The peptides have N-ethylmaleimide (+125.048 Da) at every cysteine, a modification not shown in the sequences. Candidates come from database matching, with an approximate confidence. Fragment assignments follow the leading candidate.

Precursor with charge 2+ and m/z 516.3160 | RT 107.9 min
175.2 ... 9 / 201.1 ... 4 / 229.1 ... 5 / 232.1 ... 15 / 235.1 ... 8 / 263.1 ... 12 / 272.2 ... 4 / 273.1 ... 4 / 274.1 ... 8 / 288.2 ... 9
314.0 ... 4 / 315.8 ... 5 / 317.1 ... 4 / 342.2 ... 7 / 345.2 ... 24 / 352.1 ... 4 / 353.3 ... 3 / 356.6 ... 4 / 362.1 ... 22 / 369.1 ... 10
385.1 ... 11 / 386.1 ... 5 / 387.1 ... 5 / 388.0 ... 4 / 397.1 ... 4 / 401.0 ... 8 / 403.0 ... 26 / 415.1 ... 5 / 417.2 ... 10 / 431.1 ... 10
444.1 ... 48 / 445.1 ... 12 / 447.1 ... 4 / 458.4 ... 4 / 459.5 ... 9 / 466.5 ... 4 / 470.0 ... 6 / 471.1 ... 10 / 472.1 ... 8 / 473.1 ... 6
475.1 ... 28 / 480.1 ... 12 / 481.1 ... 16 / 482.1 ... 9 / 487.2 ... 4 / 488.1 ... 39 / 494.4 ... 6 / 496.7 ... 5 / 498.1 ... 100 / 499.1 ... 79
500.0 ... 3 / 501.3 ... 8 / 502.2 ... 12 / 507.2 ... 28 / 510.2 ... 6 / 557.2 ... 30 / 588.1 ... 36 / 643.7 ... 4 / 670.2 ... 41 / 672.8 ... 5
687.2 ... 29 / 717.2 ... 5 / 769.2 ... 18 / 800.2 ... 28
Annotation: 175.2 = y1 +R, 232.1 = y2 +G, 345.2 = y3 +I, 444.1 = y4 +V, 557.2 = y5 +L, 670.2 = y6 +L, 769.2 = y7 +V, 385.1 = y7(2+), 263.1 = b2 +DF, 362.1 = b3 +V, 475.1 = b4 +L, 588.1 = b5 +L, 687.2 = b6 +V, 800.2 = b7 +I, 235.1 = a2, 507.2 = precursor-18(2+), 445.1 = y4 13C
Peptide candidates:
- DFVLLVIGR [99%]
Molecular formula: C49H82N12O12; Calculated monoisotopic mass: 1030.6175 Da; Mass error: -0.1 ppm; Cleavages seen: 7 of 8; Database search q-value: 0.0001; Measured neutral mass: 1030.617 Da; Residues the ladder does not order: D1-F2

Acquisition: Enzyme used for proteolysis: trypsin. The peptide ions were fragmented by CID; the mass spectrometer was Orbitrap Fusion Lumos. The fragment scans are low resolution (about ±0.5 m/z).